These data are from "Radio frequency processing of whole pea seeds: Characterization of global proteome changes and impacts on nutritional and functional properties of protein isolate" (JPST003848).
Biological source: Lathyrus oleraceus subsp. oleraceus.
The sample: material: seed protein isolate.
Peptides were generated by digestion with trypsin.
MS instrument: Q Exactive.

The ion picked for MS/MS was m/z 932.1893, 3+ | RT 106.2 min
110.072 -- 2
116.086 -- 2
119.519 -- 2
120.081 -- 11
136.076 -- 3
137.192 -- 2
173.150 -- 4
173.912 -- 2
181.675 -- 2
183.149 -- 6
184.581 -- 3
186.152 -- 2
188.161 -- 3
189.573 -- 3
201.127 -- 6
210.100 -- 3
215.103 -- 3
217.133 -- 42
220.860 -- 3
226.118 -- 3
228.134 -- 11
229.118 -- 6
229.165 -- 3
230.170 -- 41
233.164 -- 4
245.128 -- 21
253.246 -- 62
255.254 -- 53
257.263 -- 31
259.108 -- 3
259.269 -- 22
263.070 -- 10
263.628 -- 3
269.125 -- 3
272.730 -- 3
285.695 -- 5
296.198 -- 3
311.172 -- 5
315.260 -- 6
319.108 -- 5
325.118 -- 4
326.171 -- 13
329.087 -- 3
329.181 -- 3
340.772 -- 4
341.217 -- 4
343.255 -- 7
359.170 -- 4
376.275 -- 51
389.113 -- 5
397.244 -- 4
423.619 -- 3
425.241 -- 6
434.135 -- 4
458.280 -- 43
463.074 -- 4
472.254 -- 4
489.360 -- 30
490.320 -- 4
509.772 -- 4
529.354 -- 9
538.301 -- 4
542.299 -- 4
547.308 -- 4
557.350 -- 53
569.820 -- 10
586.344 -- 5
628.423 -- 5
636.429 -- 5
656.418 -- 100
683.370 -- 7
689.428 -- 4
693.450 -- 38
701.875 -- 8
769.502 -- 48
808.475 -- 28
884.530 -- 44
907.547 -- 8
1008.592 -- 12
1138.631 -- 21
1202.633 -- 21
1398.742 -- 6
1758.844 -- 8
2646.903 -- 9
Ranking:
1) [+229.1629]-LDVVIDM[+15.9949]GNPFLNLTVDGFLK[+229.1629] (confident)
Molecular formula: C123[13C]8H210N26[15N]2O36S | Monoisotopic mass: 2793.5392 Da | Precursor mass error: +2.4 ppm | Matched intensity: 66% | Bonds covered: 14 of 20
Peak assignments: 656.418 -> b4, 557.350 -> b3, 376.275 -> y1, 769.502 -> b5, 884.530 -> b6, 458.280 -> b2, 217.133 -> int. PF-CO, 230.170 -> intact tag, 693.450 -> y4, 489.360 -> y2, 808.475 -> y5, 1202.633 -> b9, 1138.631 -> b9-CH4SO, 245.128 -> int. PF, 1008.592 -> y7, 120.081 -> Imm-F, 228.134 -> int. LN, 263.070 -> int. DM[+15.9949], 529.354 -> a3, 907.547 -> y6, 343.255 -> b1, 229.118 -> int. ID, 315.260 -> a1, 311.172 -> int. NLT-H2O, 319.108 -> int. M[+15.9949]GN, 628.423 -> a4, 636.429 -> y3, 434.135 -> int. DM[+15.9949]GN, 359.170 -> int. NPF, 472.254 -> int. NPFL, 341.217 -> int. LNL, 329.181 -> int. NLT, 269.125 -> int. GNP, 215.103 -> int. DV